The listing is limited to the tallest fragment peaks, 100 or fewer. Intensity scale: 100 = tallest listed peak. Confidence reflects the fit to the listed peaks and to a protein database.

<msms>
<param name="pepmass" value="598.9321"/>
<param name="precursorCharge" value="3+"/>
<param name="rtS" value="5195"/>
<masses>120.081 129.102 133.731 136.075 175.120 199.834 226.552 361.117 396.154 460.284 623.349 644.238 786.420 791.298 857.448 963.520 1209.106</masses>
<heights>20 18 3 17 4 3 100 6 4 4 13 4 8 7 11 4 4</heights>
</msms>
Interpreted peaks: 175.120 = y1; 460.284 = y4; 623.349 = y5; 786.420 = y6; 857.448 = y7; 361.117 = b3; 644.238 = b6; 791.298 = b7; 120.081 = imm(F); 136.075 = imm(Y)
Putative peptide: C(cam)EAPEGFM(ox)AYYTALR (very strong, 99%)
PTMs: carbamidomethylation on C1 and oxidation on M8
Chemical formula: C79H115N19O25S2
Monoisotopic mass: 1793.7753 Da
Mass error: -0.5 ppm
Explained intensity: 41%
Protein match: Peptidase S8 (CBS1_04240, A0ABX5QRB4)
Precursor neutral mass: 1793.774 Da

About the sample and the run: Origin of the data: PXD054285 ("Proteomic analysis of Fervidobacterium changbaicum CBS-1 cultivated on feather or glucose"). The specimen is from Fervidobacterium changbaicum. The sample: strain: CBS-1; genome: CP026721. The proteins underwent trypsin digestion. Recorded on Orbitrap Exploris 480.